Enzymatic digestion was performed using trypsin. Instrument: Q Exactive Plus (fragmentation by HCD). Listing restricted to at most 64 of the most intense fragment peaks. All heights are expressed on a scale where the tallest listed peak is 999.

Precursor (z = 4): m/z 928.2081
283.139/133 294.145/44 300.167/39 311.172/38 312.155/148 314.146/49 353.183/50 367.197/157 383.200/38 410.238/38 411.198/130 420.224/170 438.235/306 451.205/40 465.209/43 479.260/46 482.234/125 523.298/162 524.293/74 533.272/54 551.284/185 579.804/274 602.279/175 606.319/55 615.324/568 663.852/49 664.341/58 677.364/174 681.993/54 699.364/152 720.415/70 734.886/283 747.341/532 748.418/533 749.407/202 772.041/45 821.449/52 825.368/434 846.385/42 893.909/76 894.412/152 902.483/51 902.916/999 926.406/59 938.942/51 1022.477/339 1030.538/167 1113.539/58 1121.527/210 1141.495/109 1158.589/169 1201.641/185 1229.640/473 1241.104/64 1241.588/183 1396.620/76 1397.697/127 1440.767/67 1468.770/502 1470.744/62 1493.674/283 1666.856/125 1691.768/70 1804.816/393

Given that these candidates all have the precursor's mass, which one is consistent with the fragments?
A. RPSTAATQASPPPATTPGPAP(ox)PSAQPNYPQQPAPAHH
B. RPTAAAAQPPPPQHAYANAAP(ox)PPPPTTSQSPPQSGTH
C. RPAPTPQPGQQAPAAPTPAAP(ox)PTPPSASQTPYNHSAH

RPAPTPQPGQQAPAAPTPAAP(ox)PTPPSASQTPYNHSAH (C). The b and y ion matches total 1 for A, 1 for B and 30 for C.

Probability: 90%
Ions assigned: 283.139 internal QPG; 294.145 internal P(ox)PT-H2O; 311.172 internal APAA; 312.155 internal P(ox)PT; 314.146 y3; 353.183 internal PAAP(ox); 367.197 internal PAPT; 411.198 internal QPGQ; 438.235 internal PAAPT; 451.205 y4; 482.234 internal PGQQA; 523.298 b5; 551.284 internal PTPAAP(ox); 579.804 b11++; 602.279 y17+++; 606.319 b12-H2O++; 615.324 b12++; 663.852 b13++; 681.993 y20+++; 699.364 b14++; 720.415 a7; 734.886 b15++; 747.341 y14++; 748.418 b7; 825.368 y7; 846.385 y16++; 893.909 y17-H2O++; 894.412 y17-NH3++; 902.483 b9; 902.916 y17++; 926.406 y8; 1022.477 y20++; 1030.538 b10; 1121.527 y22++; 1141.495 y10; 1158.589 b11; 1201.641 a12; 1229.640 b12; 1241.104 y25++; 1396.620 y13; 1440.767 a15; 1468.770 b15; 1493.674 y14; 1666.856 b17; 1691.768 y16; 1804.816 y17